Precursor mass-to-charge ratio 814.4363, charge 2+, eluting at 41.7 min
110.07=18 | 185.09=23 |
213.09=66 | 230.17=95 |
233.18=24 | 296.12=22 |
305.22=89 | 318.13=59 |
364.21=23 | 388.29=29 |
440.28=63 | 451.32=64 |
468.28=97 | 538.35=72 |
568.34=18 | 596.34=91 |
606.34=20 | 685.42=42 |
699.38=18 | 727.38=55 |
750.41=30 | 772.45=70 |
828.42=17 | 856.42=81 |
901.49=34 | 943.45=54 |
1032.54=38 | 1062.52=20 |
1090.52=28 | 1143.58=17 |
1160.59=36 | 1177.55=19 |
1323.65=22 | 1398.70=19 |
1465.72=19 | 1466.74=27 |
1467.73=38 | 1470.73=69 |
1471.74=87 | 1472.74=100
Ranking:
1. (tmtpro)-YQMESFSK(tmtpro), 0.99
Formula: C61[13C]14H116N12[15N]4O21S | Share of listed intensity explained: 56% | Bonds covered: 7 of 7 | Source protein: Sodium channel and clathrin linker 1 (SCLT1, Q96NL6) | Species: Homo sapiens | Order taken from the database: none
Assigned peaks:
mz,ion
468.28,b1+
596.34,b2+
305.22,whole tag
856.42,b4+
538.35,y2+
772.45,y4+
451.32,y1+
440.28,a1+
727.38,b3+
943.45,b5+
685.42,y3+
1032.54,y6+
1160.59,y7+
901.49,y5+
1090.52,b6+
1062.52,a6+
1177.55,b7+
568.34,a2+
699.38,a3+
1143.58,y7-NH3+
828.42,a4+

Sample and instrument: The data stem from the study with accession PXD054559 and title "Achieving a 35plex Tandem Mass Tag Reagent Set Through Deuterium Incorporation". The sample under study is from Homo sapiens. Sample conditions: material: cells. Proteins were cut into peptides with trypsin. Tandem mass spectra were obtained by HCD.